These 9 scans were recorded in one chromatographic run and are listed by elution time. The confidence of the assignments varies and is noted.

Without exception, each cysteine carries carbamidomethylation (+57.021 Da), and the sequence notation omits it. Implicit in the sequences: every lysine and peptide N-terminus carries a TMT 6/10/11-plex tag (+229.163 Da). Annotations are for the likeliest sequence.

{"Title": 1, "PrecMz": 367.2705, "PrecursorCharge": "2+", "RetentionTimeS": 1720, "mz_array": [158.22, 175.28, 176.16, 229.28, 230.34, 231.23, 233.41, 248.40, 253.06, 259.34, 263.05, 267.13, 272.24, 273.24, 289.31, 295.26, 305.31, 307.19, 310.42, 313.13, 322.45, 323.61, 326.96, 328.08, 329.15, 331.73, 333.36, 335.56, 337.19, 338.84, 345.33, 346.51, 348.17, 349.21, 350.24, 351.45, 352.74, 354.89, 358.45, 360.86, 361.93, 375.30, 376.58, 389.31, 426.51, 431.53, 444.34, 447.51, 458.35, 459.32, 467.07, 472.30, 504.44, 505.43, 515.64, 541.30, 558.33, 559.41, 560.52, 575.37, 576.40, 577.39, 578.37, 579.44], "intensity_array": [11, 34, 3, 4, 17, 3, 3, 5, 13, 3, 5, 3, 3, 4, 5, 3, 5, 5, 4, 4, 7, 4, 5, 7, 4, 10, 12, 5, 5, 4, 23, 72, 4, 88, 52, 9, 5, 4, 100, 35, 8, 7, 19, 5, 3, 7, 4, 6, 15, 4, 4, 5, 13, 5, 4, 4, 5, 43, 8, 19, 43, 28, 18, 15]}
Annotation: no assignments
Best hit: unidentified

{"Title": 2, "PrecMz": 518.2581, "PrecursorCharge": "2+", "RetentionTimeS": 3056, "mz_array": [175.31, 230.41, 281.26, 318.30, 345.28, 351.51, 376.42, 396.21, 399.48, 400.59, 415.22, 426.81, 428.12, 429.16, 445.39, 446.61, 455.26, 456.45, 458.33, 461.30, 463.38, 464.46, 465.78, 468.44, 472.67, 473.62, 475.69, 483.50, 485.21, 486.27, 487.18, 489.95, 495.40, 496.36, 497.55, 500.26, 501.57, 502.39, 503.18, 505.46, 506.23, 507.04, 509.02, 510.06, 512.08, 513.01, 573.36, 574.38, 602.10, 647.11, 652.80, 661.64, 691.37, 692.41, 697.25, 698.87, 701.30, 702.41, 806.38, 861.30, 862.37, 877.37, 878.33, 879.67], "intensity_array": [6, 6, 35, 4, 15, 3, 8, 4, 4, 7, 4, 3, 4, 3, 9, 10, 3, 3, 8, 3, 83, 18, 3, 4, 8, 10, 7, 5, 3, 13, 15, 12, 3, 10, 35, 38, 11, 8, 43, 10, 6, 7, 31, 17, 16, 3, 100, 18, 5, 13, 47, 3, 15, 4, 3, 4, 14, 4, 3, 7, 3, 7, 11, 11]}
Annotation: no assignments
Best hit: no reliable match

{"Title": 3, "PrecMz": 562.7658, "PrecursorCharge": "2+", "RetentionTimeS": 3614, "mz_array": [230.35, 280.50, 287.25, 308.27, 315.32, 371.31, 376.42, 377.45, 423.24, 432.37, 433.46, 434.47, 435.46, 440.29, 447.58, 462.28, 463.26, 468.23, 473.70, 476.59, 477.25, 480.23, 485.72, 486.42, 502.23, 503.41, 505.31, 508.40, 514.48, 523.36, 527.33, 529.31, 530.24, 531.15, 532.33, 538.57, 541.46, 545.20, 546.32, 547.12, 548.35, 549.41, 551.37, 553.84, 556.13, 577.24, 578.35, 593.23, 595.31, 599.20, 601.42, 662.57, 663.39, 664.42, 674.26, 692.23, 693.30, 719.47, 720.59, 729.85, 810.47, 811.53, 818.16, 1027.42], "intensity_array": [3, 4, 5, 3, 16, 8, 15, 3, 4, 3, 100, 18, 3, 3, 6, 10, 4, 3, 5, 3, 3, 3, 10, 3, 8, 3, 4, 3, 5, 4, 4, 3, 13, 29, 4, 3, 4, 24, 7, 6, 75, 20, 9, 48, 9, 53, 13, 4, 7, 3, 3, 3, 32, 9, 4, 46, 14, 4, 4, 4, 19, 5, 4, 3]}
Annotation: no assignments
Best hit: none found

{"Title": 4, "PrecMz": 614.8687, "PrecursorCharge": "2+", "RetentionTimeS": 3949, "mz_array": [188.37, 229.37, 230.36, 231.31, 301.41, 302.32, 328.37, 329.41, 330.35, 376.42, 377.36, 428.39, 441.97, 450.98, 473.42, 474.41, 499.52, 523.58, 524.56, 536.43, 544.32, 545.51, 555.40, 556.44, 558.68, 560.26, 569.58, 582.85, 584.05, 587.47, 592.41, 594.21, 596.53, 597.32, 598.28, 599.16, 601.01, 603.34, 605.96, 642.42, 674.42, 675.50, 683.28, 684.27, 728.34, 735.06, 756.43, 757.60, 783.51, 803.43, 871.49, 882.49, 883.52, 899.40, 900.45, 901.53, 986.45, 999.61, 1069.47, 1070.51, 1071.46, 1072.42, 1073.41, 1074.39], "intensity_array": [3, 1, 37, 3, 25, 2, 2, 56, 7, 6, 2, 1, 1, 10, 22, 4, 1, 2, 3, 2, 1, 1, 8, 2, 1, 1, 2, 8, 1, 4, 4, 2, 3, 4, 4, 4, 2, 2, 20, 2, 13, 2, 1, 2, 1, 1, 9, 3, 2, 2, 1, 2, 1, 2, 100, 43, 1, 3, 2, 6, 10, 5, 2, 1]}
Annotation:
- y1, 376.42
- y2, 473.42
- y3, 587.47
- y4, 674.42
- y6, 900.45
- y6^2, 450.98
- b1, 329.41
- b3, 555.40
- b4, 642.42
- b5, 756.43
- y6-H2O, 882.49
- a1, 301.41
- precursor-H2O^2, 605.96
- y1 iso1, 377.36
- y2 iso1, 474.41
- b3 iso1, 556.44
- y4 iso1, 675.50
- b5 iso1, 757.60
- y6 iso1, 901.53
Best hit: VPESNPK (prob. 0.95)
Molecular formula: C49[13C]8H95N11[15N]2O16
Cleavages seen: 5 of 6
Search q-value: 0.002
Source protein: Cell adhesion molecule-related/down-regulated by oncogenes (Cdon, Q32MD9)

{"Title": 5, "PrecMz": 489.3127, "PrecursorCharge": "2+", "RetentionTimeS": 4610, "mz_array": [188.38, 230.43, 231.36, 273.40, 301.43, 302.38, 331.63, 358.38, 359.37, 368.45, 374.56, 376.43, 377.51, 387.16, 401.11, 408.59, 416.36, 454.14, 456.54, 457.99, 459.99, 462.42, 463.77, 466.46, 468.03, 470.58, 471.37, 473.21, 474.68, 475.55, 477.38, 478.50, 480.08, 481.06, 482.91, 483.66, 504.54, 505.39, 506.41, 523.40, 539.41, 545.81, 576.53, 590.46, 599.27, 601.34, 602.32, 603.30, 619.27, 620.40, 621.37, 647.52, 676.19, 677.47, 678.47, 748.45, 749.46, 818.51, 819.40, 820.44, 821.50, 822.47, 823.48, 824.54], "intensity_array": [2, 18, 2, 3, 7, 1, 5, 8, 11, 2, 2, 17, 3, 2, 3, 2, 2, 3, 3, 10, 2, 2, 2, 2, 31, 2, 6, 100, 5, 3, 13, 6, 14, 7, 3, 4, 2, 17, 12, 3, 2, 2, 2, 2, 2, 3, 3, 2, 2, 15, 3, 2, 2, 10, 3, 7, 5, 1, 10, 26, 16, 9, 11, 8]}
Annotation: no assignments
Best hit: no peptide assigned

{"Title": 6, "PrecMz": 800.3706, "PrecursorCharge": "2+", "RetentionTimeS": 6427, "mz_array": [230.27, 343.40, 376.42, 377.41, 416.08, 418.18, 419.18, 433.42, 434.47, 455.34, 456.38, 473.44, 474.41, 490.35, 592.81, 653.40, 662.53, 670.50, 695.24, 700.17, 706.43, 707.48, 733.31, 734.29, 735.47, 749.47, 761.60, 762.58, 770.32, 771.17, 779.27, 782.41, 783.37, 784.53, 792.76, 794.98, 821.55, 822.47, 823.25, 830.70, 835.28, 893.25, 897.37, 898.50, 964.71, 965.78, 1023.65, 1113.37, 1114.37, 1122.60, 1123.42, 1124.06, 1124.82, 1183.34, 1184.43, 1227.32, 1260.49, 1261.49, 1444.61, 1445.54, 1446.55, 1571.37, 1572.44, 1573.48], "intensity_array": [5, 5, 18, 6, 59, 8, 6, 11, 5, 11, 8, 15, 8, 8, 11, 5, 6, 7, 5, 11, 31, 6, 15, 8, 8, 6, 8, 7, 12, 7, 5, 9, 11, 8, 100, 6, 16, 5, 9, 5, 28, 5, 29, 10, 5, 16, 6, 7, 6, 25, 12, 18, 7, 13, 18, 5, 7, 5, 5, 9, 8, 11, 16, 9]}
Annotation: no assignments
Best hit: no confident match

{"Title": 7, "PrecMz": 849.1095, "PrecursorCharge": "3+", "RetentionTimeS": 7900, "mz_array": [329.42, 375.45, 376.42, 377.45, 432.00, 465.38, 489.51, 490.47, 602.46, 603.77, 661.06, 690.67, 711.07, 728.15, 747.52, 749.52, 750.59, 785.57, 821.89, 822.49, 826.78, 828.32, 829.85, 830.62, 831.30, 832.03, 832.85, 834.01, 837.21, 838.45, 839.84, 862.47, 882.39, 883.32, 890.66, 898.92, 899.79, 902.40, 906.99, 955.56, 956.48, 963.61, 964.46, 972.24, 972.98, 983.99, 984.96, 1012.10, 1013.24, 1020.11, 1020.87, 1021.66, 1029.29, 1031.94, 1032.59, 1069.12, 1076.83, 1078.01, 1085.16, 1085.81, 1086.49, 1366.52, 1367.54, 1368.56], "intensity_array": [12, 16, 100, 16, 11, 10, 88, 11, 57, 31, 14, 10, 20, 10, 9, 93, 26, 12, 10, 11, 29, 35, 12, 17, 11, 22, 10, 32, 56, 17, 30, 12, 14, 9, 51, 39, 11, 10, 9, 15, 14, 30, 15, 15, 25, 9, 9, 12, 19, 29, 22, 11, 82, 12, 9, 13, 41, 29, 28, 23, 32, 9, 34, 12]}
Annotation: no assignments
Best hit: no peptide assigned

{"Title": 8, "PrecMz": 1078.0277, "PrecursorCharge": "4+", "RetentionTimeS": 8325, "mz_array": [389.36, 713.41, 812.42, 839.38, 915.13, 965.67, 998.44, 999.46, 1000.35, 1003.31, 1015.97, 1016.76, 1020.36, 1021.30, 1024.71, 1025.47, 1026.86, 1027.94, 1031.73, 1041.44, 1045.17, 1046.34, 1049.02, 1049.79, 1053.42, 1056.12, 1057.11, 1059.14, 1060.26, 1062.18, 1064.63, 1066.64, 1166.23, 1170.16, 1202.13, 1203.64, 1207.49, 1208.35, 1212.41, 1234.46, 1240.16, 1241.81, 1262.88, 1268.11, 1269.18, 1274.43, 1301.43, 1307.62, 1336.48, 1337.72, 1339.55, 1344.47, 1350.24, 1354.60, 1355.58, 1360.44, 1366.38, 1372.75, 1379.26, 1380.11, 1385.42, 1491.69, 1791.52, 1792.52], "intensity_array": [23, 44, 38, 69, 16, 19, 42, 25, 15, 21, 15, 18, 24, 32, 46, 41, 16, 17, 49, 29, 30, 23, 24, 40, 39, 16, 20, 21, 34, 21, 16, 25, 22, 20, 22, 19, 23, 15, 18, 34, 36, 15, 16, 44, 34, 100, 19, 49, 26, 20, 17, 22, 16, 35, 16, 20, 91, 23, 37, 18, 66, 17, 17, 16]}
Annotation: no assignments
Best hit: unknown

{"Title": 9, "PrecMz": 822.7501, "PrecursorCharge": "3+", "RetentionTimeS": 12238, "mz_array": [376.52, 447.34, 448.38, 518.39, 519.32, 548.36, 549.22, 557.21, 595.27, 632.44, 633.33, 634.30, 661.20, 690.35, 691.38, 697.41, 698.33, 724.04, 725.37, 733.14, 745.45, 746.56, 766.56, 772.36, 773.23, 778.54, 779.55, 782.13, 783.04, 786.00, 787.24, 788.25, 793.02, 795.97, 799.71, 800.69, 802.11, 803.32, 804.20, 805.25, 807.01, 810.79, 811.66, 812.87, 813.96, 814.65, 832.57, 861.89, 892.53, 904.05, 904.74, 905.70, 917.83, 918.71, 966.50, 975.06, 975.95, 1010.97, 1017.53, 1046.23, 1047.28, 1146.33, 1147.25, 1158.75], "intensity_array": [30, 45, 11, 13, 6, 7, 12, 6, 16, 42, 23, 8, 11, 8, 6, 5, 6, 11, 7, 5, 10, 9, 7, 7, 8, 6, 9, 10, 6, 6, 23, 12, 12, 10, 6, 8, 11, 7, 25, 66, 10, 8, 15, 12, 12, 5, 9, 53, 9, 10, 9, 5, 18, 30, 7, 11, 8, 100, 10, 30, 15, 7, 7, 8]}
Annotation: no assignments
Best hit: no confident match

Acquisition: Sample source (organism): Mus musculus. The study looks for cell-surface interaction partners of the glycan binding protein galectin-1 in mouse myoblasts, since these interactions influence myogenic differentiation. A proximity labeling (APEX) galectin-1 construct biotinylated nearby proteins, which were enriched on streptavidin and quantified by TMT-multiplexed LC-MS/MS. Conditions of this sample: strain: C2C12; material: myoblast cells; treatment: APEX-galectin-1 proximity labeling; extract: streptavidin enrichment of biotinylated proteins. The enzyme used for digestion was trypsin. Measured on Orbitrap Fusion (CID). Fragment tolerance: 0.5 m/z.